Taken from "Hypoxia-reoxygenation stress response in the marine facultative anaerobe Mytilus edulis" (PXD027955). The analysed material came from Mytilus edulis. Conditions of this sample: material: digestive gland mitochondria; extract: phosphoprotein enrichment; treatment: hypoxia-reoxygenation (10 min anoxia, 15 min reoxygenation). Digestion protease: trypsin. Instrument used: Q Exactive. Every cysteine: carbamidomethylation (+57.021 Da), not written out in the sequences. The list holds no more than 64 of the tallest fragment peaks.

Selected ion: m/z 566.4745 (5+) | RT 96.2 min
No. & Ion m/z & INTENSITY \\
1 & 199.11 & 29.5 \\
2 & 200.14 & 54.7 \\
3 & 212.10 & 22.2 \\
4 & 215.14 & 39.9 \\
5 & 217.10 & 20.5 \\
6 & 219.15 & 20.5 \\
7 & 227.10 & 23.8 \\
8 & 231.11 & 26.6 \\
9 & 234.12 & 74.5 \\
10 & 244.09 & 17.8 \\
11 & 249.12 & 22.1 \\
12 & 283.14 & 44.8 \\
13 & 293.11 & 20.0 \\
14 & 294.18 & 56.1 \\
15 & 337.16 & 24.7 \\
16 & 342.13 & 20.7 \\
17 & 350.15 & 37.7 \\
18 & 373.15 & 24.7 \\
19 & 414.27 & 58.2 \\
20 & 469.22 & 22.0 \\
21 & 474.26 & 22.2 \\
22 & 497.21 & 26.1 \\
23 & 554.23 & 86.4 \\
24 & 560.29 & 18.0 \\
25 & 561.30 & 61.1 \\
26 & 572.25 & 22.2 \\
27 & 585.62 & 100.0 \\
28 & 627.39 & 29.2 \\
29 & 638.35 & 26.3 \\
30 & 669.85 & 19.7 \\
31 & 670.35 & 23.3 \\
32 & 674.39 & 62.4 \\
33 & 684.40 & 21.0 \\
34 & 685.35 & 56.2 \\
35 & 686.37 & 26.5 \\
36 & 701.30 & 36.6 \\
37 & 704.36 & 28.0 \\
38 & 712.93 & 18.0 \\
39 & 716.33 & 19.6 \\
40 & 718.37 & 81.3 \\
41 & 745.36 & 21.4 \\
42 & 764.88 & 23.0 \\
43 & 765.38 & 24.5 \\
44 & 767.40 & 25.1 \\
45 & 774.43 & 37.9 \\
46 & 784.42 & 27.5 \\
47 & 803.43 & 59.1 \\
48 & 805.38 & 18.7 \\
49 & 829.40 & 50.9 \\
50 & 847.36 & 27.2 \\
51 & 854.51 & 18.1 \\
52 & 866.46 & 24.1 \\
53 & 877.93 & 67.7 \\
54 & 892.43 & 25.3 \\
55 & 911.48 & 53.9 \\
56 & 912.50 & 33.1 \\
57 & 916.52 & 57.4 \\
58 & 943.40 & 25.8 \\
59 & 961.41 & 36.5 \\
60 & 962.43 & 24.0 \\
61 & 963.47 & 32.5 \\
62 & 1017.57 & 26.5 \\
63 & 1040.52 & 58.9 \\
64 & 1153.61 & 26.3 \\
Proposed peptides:
1) ETHFGFQNIPEN(deam)EKEDKVYEVFK, more likely than not
Precursor neutral mass: 2827.336 Da
Fragment ions: y2 294.18, int. PEN(deam) 342.13, b3-H2O 350.15, b4-H2O 497.21, b5-H2O 554.23, b5 572.25, y14^3 585.62, y5 685.35, b6-H2O 701.30, y12^2 764.88, y12^2 13C 765.38, y6-NH3 767.40, y6 784.42, y13^2 829.40, b7 847.36, y14^2 877.93, b8-H2O 943.40, b8 961.41